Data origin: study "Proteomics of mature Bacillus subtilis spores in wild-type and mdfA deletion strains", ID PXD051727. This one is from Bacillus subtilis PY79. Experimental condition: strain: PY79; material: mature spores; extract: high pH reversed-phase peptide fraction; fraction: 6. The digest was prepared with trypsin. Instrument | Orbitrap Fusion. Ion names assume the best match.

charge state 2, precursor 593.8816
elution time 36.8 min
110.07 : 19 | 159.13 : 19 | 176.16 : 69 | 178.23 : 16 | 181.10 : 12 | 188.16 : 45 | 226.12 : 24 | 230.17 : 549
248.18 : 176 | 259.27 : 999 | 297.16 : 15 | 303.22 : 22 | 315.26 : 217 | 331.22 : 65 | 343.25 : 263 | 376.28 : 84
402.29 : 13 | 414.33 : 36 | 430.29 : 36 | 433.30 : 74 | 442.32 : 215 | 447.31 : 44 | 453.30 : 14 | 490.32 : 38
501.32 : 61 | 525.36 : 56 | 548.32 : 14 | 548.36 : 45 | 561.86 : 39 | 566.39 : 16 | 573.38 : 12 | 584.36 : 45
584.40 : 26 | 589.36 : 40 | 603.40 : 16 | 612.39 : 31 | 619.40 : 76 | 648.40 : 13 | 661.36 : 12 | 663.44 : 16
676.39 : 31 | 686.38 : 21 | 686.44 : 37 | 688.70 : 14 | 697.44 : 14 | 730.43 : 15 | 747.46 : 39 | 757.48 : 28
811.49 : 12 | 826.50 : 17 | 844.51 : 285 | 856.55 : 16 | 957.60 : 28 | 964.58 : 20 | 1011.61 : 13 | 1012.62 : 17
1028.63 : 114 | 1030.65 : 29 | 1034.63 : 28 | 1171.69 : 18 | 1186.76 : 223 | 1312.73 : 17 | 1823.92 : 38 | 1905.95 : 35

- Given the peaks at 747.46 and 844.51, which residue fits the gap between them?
  Delta = 97.05; match: proline (P) (residue mass 97.05).

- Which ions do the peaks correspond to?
  m/z 376.28: y1 +K(tmt)
m/z 447.31: y2 +A
m/z 548.36: y3 +T
m/z 619.40: y4 +A
m/z 747.46: y5 +Q
m/z 844.51: y6 +P
m/z 343.25: b1 +(tmt)-I
m/z 811.49: b6
m/z 430.29: y2-NH3
m/z 730.43: y5-NH3
m/z 826.50: y6-H2O
m/z 315.26: a1
m/z 1186.76: precursor
m/z 297.16: int PQA
m/z 230.17: whole tag

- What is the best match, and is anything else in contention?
  (tmt)-IPQATAK(tmt)
Certainty: very strong

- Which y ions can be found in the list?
  y1, y2, y3, y4, y5 and y6.

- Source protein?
  Redox-sensing transcriptional repressor Rex (rex, O05521), residues 8 to 14.

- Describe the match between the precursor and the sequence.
  0.0 ppm, based on a calculated m/z of 593.8816.